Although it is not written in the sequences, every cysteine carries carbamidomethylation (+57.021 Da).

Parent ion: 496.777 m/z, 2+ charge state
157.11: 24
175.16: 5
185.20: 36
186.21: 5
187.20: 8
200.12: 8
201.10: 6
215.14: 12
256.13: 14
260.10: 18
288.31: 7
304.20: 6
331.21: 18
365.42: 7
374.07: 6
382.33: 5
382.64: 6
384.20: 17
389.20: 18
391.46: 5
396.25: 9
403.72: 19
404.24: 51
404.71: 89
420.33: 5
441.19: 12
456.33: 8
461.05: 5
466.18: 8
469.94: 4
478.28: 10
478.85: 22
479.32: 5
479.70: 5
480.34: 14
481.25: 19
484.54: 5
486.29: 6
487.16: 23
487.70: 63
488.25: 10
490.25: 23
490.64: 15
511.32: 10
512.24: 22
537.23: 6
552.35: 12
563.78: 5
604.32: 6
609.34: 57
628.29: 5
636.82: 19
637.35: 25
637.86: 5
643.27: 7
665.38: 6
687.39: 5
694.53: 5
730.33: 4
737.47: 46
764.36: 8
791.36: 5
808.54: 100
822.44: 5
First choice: AIAQGYTLR [near certain, 99%]
PTMs: none
Explained intensity: 50%
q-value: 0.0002
Organism: Prymnesium parvum
Matched peaks:
- 157.11: a2 or y1-H2O
- 175.16: y1
- 185.20: b2
- 256.13: b3
- 288.31: y2
- 384.20: b4
- 389.20: y3
- 404.71: y7^2+
- 441.19: b5
- 487.70: p-H2O^2+
- 552.35: y4
- 604.32: b6
- 609.34: y5
- 687.39: b7-H2O
- 737.47: y6
- 791.36: y7-NH3
- 808.54: y7

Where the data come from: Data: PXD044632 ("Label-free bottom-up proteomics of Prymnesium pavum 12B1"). organism=Prymnesium parvum. Experimental condition: strain: 12B1; material: lyophilized cell pellet; extract: tryptic peptides (urea/SDS lysate). The protein sample was treated with trypsin for digestion. Recorded with CID fragmentation (instrument: Orbitrap Fusion). Expect fragment mass errors of up to 0.5 m/z.